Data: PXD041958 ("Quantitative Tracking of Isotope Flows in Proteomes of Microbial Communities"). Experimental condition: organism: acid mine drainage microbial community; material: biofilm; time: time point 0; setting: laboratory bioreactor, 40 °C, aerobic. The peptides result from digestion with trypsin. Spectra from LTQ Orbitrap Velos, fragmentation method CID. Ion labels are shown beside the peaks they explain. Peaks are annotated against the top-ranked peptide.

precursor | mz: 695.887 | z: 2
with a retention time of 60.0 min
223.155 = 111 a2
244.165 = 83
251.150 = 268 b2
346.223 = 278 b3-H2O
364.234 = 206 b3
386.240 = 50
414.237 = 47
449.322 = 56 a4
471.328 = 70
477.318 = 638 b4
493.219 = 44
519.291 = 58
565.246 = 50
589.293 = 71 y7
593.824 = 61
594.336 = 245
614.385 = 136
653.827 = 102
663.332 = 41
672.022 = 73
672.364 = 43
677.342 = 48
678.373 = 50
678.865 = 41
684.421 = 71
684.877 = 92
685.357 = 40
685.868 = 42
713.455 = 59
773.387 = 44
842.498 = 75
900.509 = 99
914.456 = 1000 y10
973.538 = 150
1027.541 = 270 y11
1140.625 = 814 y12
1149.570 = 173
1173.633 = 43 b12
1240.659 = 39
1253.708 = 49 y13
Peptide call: HILLPEVGGAGQ(deam)AK
Confidence: fair
Neutral mass: 1389.759 Da